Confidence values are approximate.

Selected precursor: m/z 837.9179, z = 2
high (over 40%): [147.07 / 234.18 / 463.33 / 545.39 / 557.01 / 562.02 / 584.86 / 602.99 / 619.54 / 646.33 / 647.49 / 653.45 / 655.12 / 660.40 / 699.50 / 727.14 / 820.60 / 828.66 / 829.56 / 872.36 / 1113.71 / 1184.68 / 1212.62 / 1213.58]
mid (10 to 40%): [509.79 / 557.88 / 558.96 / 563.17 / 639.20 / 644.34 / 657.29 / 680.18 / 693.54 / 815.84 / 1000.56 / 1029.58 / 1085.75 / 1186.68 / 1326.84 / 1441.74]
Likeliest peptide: TRGTETPEQLVNDSK (confident)
Modifications: none
Elemental formula: C68H115N21O28
Monoisotopic mass: 1673.8220 Da
Precursor error: -0.5 ppm
From protein: Chemotaxis protein CheA (Ccel_2027, B8I3N0)
Residues: 137-151
Measured neutral mass: 1673.821 Da
Labelled peaks: y1 +K at 147.07, y2 +S at 234.18, y4 +ND at 463.33, y9 at 1029.58, b5 at 545.39, b6 +T at 646.33, b8 +PE at 872.36, b9 +Q at 1000.56, b10 +L at 1113.71, b11 +V at 1212.62, b12 +N at 1326.84, b13 +D at 1441.74, precursor-18^2+ at 828.66, b11 isotope at 1213.58

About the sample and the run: Experimental condition: organism: Ruminiclostridium cellulolyticum + Desulfovibrio vulgaris + Methanospirillum hungatei + Methanosaeta concilii; strain: H10 + Hildenborough + JF-1 + GP6; material: cells (quad-culture cell pellet); medium: modified VM medium with 10 g/L cellulose. Proteins were digested with trypsin. Fragmentation was carried out by HCD, with LTQ Orbitrap Elite as the instrument. Fragment masses are of low resolution, good to about 0.5 m/z.